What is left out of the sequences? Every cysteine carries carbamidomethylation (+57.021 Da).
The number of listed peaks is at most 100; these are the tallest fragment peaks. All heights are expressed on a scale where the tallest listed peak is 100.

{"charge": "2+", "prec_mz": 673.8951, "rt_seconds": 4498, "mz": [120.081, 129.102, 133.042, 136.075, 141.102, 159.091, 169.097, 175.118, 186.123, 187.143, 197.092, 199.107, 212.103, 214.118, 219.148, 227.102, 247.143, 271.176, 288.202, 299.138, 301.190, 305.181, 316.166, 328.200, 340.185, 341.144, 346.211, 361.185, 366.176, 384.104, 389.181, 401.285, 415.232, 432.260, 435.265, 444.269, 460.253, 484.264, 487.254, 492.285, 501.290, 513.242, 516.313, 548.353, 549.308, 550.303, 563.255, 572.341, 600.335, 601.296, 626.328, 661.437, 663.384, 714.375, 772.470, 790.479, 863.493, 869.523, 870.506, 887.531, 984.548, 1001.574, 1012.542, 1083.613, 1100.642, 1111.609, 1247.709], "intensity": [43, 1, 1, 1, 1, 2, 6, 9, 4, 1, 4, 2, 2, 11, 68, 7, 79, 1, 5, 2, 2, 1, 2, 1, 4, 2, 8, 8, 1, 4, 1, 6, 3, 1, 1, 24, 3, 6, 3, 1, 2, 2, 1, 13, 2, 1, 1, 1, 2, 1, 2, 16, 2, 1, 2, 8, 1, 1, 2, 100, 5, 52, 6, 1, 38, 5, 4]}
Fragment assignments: y1 +R = 175.12; y2 +I = 288.20; y3 +I = 401.29; y4 +F = 548.35; y5 +I = 661.44; y6 +E = 790.48; y7 +P = 887.53; y7^2+ = 444.27; y8 +N = 1001.57; y8^2+ = 501.29; y9 +V = 1100.64; y10 +F = 1247.71; b2 +VF = 247.14; b3 +V = 346.21; b4 +N = 460.25; y2-17 = 271.18; y6-18 = 772.47; y7-18 = 869.52; y7-17 = 870.51; y7-18^2+ = 435.27; y8-17 = 984.55; y8-18^2+ = 492.29; y9-17 = 1083.61; b3-18 = 328.20; a2 = 219.15; a4 = 432.26; VN-28 internal = 186.12; PE-28 internal = 199.11; NP internal = 212.10; VN internal = 214.12; PE internal = 227.10; PEI internal = 340.19; NPE internal = 341.14; FVN internal = 361.19; PEIF internal = 487.25; PEIFI internal = 600.34; F immonium = 120.08
Candidates:
1) VFVNPEIFIIR	0.99
Modified residues: none; Formula: C66H103N15O15; Matched intensity: 89%; Cleavages seen: 10 of 10; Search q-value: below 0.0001

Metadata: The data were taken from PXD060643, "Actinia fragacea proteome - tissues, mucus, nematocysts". Biological source: Actinia fragacea. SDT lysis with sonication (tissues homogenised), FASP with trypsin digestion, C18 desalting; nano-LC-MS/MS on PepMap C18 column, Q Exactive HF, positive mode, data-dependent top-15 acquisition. The sample: material: nematocysts; extract: SDT buffer protein extract, trypsin digest. Proteins were cut into peptides with trypsin. The mass spectrometer was Q Exactive HF.